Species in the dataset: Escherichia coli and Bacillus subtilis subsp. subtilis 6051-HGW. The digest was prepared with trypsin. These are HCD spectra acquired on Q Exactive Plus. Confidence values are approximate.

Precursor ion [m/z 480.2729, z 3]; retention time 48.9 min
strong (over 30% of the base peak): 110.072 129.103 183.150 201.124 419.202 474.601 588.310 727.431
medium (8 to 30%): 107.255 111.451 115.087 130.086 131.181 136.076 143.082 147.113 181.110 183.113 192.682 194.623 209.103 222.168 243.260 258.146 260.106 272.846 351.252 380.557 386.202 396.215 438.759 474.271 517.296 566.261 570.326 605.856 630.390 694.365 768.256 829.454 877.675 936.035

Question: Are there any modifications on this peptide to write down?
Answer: Nope.

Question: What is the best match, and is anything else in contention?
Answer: EVAHFKPIIEQK, 99%

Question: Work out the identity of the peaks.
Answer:
  110.072 immonium H
  129.103 y1-H2O+
  130.086 y1-NH3+
  147.113 y1+
  181.110 internal AH-CO
  201.124 a2+
  209.103 internal AH
  258.146 y2-NH3+
  380.557 y9+++
  386.202 y3-H2O+
  396.215 b7-H2O++
  419.202 b4-H2O+
  474.271 p-H2O+++
  474.601 p-NH3+++
  517.296 y4+
  566.261 b5-H2O+
  570.326 y9++
  605.856 y10++
  630.390 y5+
  694.365 b6-H2O+
  727.431 y6+